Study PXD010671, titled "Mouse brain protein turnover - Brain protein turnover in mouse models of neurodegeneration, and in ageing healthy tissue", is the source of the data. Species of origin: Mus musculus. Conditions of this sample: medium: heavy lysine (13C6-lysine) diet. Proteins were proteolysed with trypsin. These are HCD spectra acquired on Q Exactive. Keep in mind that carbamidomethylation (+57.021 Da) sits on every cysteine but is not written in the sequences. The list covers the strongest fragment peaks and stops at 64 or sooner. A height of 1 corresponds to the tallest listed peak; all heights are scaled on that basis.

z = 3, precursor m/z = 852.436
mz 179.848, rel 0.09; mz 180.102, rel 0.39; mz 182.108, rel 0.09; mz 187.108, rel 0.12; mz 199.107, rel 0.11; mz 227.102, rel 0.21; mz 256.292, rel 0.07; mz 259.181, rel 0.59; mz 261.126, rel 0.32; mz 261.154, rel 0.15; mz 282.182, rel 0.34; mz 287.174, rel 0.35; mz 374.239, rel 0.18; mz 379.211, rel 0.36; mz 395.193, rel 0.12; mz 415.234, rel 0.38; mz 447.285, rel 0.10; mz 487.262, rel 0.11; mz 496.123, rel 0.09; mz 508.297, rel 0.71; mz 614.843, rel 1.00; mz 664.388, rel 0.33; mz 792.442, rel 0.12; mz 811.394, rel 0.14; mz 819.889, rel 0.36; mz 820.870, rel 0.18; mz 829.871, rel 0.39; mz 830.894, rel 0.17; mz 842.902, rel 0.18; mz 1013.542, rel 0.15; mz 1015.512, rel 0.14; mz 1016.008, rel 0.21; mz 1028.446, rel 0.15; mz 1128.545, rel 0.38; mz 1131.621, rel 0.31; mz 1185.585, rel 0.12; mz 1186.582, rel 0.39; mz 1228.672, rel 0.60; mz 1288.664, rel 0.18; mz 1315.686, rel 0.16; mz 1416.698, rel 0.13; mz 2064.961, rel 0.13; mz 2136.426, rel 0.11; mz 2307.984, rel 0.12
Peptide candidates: {"VSLPEPDSIACASPPELQGVPVHR": 0.90}
Mods: only the fixed ones
Molecular formula: C111H179N31O36S
Calculated monoisotopic mass: 2554.2850 Da
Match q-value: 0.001
Source protein: Immunoglobulin superfamily containing leucine-rich repeat protein 2 (Islr2, Q5RKR3)
Stretches of unproven order: V1-S2, P4-E5, P6-A12, P15-L17, G19-V20, P21-R24
Interpreted peaks: 508.297 = y4+, 664.388 = y6+, 792.442 = y7+, 1131.621 = y10+, 1228.672 = y11+, 614.843 = y11++, 1315.686 = y12+, 1015.512 = y19++, 1128.545 = y21++, 187.108 = b2+, 282.182 = b3-H2O+, 1016.008 = y19++ 13C